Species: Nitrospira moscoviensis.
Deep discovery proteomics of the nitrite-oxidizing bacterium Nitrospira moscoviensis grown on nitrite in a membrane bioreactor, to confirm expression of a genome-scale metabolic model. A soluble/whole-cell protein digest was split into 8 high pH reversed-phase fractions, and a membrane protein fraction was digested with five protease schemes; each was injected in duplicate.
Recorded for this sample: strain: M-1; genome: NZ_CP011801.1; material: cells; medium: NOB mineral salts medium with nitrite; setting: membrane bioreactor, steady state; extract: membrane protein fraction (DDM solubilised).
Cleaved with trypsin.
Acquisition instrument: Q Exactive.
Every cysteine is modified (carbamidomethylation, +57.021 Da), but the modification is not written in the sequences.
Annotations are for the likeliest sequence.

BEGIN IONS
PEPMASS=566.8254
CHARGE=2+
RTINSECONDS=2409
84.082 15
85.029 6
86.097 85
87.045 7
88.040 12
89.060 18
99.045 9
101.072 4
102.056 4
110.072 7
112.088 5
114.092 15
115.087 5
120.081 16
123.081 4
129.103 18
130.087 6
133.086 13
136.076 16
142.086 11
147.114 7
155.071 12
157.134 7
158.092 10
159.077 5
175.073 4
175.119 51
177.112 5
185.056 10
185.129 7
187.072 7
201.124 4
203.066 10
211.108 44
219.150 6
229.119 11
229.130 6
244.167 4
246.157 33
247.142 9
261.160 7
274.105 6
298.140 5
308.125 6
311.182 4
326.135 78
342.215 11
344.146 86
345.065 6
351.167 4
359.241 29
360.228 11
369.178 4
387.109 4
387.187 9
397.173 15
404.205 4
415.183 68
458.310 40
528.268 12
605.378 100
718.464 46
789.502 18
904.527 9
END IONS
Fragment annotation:
605.378  y5
344.146  b3
86.097  imm(L/I)
326.135  b3-H2O
415.183  b4
175.119  y1
718.464  y6
211.108  b2-H2O
458.310  y4
246.157  y2
359.241  y3
789.502  y7
120.081  imm(F)
114.092  a1
397.173  b4-H2O
528.268  b5
88.040  imm(D)
142.086  b1
229.119  b2
360.228  internal LFV
342.215  y3-NH3
185.056  internal SD-H2O
203.066  internal SD
158.092  y1-NH3
904.527  y8
387.187  a4
157.134  internal AL-CO
261.160  internal LF
185.129  internal AL
187.072  internal DA
274.105  internal SDA
229.130  y2-NH3
112.088  imm(R-NH3)
159.077  internal DA-CO
201.124  a2
175.073  internal SD-CO
Proposed peptide: (+27.99)-LSDALFVLAR
Confidence in the match: highly likely
Molecular formula: C52H85N13O15 | Calculated mass: 1131.6288 Da | Matched intensity: 81% | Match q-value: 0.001 | Protein match: Corrinoid adenosyltransferase (yvqK, A0A0K2GBC6) | Position in protein: 167-176 | Taxon: Nitrospira moscoviensis | Residues whose order the peaks leave open: none